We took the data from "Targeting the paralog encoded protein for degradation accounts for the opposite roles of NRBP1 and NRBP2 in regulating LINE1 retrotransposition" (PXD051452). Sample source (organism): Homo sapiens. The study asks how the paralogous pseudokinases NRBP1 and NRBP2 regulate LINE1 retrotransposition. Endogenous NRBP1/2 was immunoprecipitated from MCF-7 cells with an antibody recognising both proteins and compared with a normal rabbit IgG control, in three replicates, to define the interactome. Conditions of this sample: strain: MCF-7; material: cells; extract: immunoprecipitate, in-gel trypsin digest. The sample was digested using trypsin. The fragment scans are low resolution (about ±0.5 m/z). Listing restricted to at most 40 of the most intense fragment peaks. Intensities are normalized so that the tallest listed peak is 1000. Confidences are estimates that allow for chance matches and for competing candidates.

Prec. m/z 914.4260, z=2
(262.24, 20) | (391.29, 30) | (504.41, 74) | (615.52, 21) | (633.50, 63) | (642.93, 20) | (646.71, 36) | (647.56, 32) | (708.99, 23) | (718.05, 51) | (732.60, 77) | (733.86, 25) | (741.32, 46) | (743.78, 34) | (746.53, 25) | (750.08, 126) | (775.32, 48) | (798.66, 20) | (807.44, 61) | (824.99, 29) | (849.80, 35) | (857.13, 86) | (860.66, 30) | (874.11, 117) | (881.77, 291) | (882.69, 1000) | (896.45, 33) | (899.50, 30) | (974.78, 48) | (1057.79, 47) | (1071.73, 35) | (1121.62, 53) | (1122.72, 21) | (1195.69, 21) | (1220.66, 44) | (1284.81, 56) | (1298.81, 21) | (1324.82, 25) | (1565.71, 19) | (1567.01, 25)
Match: no reliable match
Observed mass: 1826.837 Da